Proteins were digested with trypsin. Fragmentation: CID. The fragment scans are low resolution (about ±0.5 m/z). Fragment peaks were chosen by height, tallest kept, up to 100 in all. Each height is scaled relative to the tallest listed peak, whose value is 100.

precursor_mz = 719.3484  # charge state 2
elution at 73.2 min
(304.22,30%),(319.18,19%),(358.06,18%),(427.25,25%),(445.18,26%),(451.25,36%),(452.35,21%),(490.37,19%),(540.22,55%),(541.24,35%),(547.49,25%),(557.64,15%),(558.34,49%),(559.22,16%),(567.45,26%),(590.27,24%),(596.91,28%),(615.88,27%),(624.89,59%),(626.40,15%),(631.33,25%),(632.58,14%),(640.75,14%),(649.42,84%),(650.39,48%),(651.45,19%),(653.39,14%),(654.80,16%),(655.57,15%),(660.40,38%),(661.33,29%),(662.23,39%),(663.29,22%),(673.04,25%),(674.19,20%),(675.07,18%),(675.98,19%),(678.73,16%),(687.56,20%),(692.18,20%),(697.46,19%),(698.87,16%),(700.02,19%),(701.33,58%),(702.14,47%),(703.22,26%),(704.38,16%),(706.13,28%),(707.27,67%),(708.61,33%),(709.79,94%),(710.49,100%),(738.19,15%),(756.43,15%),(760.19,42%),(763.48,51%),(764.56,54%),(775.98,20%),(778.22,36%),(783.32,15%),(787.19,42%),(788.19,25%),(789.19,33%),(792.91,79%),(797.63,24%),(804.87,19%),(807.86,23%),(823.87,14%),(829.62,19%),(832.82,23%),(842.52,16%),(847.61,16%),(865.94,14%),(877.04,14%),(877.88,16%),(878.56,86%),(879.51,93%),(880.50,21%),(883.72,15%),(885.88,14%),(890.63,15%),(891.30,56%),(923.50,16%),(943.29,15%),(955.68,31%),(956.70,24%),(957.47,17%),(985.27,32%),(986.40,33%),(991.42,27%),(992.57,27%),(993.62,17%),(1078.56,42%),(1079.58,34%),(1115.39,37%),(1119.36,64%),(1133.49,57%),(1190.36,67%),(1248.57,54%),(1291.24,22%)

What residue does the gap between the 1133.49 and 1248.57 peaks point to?
A difference of 115.08 is observed; it matches aspartate (D), residue mass 115.03.

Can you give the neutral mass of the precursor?
The m/z less the proton mass (1.00728), all multiplied by 2, is 1436.682 Da.

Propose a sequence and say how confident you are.
[Acetyl]-M[Oxidation]DPQTFLDIATK
Est. probability: 0.99

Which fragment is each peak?
319.18  y3
567.45  y10++
624.89  y11++
660.40  y6
710.49  p-H2O++
760.19  b6-H2O
778.22  b6
891.30  b7
1119.36  b9
1133.49  y10
1190.36  b10
1248.57  y11